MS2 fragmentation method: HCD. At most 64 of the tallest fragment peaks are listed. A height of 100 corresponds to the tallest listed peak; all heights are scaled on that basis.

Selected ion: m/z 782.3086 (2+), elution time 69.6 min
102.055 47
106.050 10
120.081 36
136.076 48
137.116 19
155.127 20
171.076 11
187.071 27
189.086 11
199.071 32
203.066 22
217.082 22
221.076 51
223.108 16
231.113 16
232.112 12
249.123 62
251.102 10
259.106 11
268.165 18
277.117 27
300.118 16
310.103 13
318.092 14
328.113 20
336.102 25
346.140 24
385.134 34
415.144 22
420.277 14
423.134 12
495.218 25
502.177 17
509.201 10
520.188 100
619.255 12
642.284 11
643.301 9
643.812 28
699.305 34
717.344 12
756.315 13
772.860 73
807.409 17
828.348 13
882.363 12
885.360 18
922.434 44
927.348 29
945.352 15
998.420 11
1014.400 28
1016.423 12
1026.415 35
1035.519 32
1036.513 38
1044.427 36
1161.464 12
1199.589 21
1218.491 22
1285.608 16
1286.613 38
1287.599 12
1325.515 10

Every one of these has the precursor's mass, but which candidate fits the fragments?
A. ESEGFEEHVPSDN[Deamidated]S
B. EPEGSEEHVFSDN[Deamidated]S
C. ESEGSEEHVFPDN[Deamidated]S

ESEGFEEHVPSDN[Deamidated]S, choice A. Matching the b and y ions to the spectrum gives 14 for A, 4 for B and 6 for C.

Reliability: 0.99
Fragment annotation: y1 +S (106.050), y2 +N[Deamidated] (221.076), y3 +D (336.102), y4 +S (423.134), y5 +P (520.188), y6 +V (619.255), y7 +H (756.315), y8 +E (885.360), y9 +E (1014.400), y10 +F (1161.464), y11 +G (1218.491), b2 +ES (217.082), b8 (945.352), b9 +V (1044.427), y2-H2O (203.066), y3-H2O (318.092), y5-H2O (502.177), b2-H2O (199.071), b3-H2O (328.113), b4-H2O (385.134), b8-H2O (927.348), b9-H2O (1026.415), b12-H2O (1325.515), a1 (102.055), a2 (189.086), a9 (1016.423), int. EG (187.071), int. FE-CO (249.123), int. FE-H2O (259.106), int. FE (277.117), int. PSD (300.118), int. PSDN[Deamidated] (415.144), int. EEHV (495.218), F immonium (120.081)